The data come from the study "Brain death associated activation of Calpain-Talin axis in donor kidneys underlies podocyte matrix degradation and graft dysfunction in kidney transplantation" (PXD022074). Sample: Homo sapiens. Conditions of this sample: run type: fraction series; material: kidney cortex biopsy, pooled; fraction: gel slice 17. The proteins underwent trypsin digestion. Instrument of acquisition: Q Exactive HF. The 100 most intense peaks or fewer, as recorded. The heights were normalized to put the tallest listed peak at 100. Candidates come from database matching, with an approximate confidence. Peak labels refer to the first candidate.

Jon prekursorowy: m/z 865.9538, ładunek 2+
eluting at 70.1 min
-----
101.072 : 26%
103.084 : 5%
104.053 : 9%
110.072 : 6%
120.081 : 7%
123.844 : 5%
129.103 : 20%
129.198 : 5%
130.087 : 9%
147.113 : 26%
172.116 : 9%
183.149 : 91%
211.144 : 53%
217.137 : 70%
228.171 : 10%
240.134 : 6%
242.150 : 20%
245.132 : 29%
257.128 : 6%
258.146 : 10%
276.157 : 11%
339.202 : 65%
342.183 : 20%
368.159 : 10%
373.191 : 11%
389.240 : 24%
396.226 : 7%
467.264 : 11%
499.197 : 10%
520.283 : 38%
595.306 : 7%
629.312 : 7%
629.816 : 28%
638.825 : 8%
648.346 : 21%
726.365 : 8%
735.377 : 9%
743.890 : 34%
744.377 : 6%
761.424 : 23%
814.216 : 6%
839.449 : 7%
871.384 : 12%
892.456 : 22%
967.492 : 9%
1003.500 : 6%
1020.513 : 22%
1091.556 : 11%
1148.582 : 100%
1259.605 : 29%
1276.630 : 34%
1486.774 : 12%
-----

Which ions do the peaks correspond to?
y1+ = 147.113, y2+ = 276.157, y3+ = 389.240, y4+ = 520.283, y5+ = 648.346, y6+ = 761.424, y7+ = 892.456, y8+ = 1020.513, y9+ = 1091.556, y10+ = 1148.582, y11+ = 1276.630, y11++ = 638.825, y13+ = 1486.774, y13++ = 743.890, b2+ = 245.132, b3+ = 342.183, b8+ = 839.449, y1-H2O+ = 129.103, y1-NH3+ = 130.087, y2-H2O+ = 258.146, y8-NH3+ = 1003.500, y11-NH3+ = 1259.605, y11-H2O++ = 629.816, y13-NH3++ = 735.377, a2+ = 217.137, int LP-CO = 183.149, int LP = 211.144, int LQ = 242.150, int PLQ = 339.202, int QML = 373.191, int PLQG = 396.226, int PLQGA = 467.264, imm. Q = 101.072, imm. M = 104.053

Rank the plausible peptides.
MLPLQGAQMLQMLEK
Confidence in the match: 0.99

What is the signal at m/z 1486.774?
The m/z 1486.774 peak is y13+, meaning the last 13 residues (PLQGAQMLQMLEK), charge 1+.

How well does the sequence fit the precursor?
The theoretical value, m/z 865.9537, yields a relative error of +0.1 ppm.